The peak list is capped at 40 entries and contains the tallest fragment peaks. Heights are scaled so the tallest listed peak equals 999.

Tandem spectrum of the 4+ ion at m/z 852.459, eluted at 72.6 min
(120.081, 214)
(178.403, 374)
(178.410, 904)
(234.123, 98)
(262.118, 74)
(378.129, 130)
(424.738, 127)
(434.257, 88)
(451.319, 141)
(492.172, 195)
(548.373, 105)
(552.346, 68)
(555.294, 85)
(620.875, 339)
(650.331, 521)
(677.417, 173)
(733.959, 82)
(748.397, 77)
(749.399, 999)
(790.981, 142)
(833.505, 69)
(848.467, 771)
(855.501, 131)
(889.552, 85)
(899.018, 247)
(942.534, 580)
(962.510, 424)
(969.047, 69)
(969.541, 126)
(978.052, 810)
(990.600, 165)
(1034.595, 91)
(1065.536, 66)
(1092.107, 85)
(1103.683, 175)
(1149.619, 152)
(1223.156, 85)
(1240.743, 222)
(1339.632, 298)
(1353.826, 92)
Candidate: (+304.21)-ETDVVNFDDIASSENLLHLTANRPK(+304.21) - 0.99
Modified residues: a TMTpro tag on the N-terminus and a TMTpro tag on K25
Molecular formula: C136[13C]14H242N36[15N]4O49
Share of listed intensity explained: 82%
Backbone bonds with an ion: 21 of 24
Protein match: CD2-associated protein (CD2AP, Q9Y5K6)
Location: 471-495
Organism: Homo sapiens
Stretches of unproven order: T2-D3, A21-R23
Assignments: 451.319 -> y1+ | 548.373 -> y2+ | 889.552 -> y5+ | 990.600 -> y6+ | 1103.683 -> y7+ | 552.346 -> y7++ | 1240.743 -> y8+ | 620.875 -> y8++ | 1353.826 -> y9+ | 677.417 -> y9++ | 733.959 -> y10++ | 790.981 -> y11++ | 855.501 -> y12++ | 899.018 -> y13++ | 942.534 -> y14++ | 978.052 -> y15++ | 1034.595 -> y16++ | 1092.107 -> y17++ | 1149.619 -> y18++ | 1223.156 -> y19++ | 434.257 -> b1+ | 650.331 -> b3+ | 749.399 -> b4+ | 848.467 -> b5+ | 962.510 -> b6+ | 1339.632 -> b9+ | 969.047 -> y15-H2O++ | 969.541 -> y15-NH3++ | 234.123 -> internal NF-CO | 262.118 -> internal NF | 378.129 -> internal FDD | 492.172 -> internal NFDD | 120.081 -> imm(F)

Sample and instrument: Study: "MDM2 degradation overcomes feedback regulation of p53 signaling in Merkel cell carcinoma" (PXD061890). This one is from Homo sapiens. Peptides were generated by digestion with trypsin. Setup: Orbitrap Fusion Lumos, HCD.